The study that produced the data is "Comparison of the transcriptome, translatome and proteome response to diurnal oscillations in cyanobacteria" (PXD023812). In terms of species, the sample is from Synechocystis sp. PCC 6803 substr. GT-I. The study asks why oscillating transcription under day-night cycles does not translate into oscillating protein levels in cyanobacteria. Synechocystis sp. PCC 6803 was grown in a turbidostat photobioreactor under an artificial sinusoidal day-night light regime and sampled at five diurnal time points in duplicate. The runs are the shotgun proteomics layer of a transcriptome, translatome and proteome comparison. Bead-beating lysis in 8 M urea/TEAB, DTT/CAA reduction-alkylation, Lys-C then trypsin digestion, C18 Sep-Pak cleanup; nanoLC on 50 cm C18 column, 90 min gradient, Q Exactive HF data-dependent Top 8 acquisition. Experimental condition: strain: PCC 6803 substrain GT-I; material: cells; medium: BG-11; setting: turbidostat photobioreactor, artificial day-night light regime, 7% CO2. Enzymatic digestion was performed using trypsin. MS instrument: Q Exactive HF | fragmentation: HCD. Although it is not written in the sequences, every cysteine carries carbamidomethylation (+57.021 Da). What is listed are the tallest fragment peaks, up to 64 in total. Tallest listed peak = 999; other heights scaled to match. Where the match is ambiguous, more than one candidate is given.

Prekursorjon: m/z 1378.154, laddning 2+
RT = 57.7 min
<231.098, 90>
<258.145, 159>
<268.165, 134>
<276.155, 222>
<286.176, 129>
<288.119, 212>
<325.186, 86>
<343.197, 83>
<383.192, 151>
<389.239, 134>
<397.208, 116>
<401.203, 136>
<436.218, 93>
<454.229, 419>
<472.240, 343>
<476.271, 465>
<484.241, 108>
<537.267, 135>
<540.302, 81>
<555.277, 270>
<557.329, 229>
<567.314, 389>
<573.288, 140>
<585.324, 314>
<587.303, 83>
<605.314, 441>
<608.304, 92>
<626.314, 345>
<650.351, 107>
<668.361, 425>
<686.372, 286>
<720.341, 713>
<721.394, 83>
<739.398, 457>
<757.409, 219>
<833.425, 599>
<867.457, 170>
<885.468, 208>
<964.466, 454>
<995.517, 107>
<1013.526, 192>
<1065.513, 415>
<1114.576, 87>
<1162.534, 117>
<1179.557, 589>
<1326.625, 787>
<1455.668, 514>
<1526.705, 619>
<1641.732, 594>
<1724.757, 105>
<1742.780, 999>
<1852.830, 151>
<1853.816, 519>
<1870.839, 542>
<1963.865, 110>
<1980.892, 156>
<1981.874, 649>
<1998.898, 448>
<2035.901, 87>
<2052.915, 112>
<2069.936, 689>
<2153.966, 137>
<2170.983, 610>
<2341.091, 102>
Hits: {"ALTEGLTAQQTDAEFNTMLDESIEK": "99%"}
Modifications: none | Molecular formula: C116H187N29O46S | Share of listed intensity explained: 90% | Bonds covered: 21 of 24 | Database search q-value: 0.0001 | Organism: Synechocystis sp. | Measured neutral mass: 2754.293 Da
Matched peaks: internal TE 231.10, y2-H2O 258.15, b3-H2O 268.17, y2 276.16, b3 286.18, internal TEG 288.12, internal GLTA 343.20, y3 389.24, b4-H2O 397.21, internal LTEG 401.20, b5-H2O 454.23, b5 472.24, y4 476.27, a6 557.33, b6-H2O 567.31, b6 585.32, y5-H2O 587.30, y5 605.31, b7-H2O 668.36, b7 686.37, y6 720.34, b8-H2O 739.40, b8 757.41, y7 833.43, b9-H2O 867.46, b9 885.47, y8 964.47, b10-H2O 995.52, b10 1013.53, y9 1065.51, b11 1114.58, y10-NH3 1162.53, y10 1179.56, y11 1326.63, y12 1455.67, y13 1526.71, y14 1641.73, y15-H2O 1724.76, y15 1742.78, y16-H2O 1852.83, y16-NH3 1853.82, y16 1870.84, y17-H2O 1980.89, y17-NH3 1981.87, y17 1998.90, y18-NH3 2052.92, y18 2069.94, y19-NH3 2153.97, y19 2170.98, y21 2341.09